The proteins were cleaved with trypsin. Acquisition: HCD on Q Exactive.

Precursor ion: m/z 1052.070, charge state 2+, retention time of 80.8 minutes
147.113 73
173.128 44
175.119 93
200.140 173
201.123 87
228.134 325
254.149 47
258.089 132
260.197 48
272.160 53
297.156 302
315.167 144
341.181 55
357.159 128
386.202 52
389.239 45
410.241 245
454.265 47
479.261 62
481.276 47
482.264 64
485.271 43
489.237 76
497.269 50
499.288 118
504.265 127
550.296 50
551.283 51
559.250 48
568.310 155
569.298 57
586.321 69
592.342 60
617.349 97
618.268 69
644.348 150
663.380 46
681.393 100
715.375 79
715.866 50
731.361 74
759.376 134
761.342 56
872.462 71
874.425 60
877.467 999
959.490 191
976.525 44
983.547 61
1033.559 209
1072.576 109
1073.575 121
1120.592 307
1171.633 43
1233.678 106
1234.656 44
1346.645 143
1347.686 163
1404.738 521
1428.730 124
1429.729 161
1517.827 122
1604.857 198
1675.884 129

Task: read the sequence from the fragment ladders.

The neutral mass of the precursor (m/z 1052.070, 2+) is 2102.125 Da.

y series | from C-terminus | start H2O + H+ (19.018):
y1 147.113: +128.095 = K
y2 260.197: +113.084 = L/I
y3 389.239: +129.042 = E
y4 504.265: +115.026 = D
y5 617.349: +113.084 = L/I
y7 877.467: +260.118 = perhaps L/I + M(+15.99), or P + Y (order unknown)
y8 976.525: +99.058 = V
y9 1033.559: +57.034 = G
y10 1120.592: +87.033 = S
y11 1233.678: +113.086 = L/I
y13 1404.738: +171.060 = perhaps G + N (order unknown)
y14 1517.827: +113.089 = L/I
y15 1604.857: +87.030 = S
y16 1675.884: +71.027 = A
From: last y ion; to: whole peptide (MH+); difference: 427.25 = residues left unassigned

b series, N-terminal residue first, counted from a proton (1.007):
b2 228.134: +227.127 = perhaps A + R, or L/I + N, or Q + V (order unknown)
b3 315.167: +87.033 = S
b5 499.288: +184.121 = perhaps A + L/I (order unknown)
b6 586.321: +87.033 = S
b 983.547: +397.226 = residues left unassigned

Given the precursor mass, the b ion at 315.167 and the y ion at 1675.884 break bonds that are 113.09 apart: L/I

Result: [227.127 Da]SLASL[171.060 Da]LSGV[260.118 Da]LDELK, incomplete where a mass is shown. Leu and Ile weigh the same, so both are written L.

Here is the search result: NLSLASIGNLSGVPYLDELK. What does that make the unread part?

The gap of 227.127 is NL, calculated 227.127.
The gap of 171.060 is GN, calculated 171.064.
The gap of 260.118 is PY, calculated 260.116.
The peptide's calculated mass is 2102.126 Da.

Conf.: firm, 99%
Marked peaks:
147.113 y1
260.197 y2
389.239 y3
504.265 y4
617.349 y5
877.467 y7
976.525 y8
1033.559 y9
1120.592 y10
1233.678 y11
1404.738 y13
1517.827 y14
1604.857 y15
1675.884 y16
228.134 b2
315.167 b3
499.288 b5
586.321 b6
983.547 b10
297.156 b3-H2O
410.241 b4-H2O
481.276 b5-H2O
482.264 b5-NH3
568.310 b6-H2O
569.298 b6-NH3
681.393 b7-H2O
200.140 a2
173.128 internal-LS-CO
201.123 internal-LS
254.149 internal-GVP
272.160 internal-SLA
341.181 internal-SGVP
489.237 internal-PYLD
731.361 internal-PYLDEL